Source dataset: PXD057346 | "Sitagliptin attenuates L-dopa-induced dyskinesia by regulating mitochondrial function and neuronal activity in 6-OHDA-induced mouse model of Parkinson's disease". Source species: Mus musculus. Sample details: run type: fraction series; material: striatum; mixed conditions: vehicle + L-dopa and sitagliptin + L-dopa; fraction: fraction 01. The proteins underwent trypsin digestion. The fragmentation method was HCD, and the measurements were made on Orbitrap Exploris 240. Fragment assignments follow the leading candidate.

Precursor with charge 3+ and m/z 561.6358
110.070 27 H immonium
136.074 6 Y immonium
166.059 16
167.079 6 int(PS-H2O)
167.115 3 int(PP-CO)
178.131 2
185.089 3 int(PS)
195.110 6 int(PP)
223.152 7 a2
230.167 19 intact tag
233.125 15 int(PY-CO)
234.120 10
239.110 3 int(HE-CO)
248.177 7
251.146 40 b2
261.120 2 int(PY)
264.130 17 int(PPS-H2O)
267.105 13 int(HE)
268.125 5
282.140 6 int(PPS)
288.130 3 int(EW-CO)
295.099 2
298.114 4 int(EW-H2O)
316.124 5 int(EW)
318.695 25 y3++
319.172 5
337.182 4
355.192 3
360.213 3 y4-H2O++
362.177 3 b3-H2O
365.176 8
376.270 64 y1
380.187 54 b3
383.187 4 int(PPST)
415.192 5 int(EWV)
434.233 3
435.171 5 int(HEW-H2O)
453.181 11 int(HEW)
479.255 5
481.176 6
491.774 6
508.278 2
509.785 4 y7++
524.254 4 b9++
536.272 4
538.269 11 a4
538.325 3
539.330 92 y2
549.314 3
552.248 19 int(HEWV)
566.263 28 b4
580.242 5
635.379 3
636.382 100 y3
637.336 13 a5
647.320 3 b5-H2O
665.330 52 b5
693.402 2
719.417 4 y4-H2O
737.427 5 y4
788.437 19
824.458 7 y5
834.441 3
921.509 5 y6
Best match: IHEWVPPSTPYK[TMT6plex], probability 99%
Calculated mass: 1681.9031 Da
Mass error: -10.4 ppm
Explained intensity: 85%
Backbone bonds with an ion: 10 of 11
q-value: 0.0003
From protein: NADH dehydrogenase [ubiquinone] 1 alpha subcomplex subunit 12 (Ndufa12, Q7TMF3)
Residues: 134-145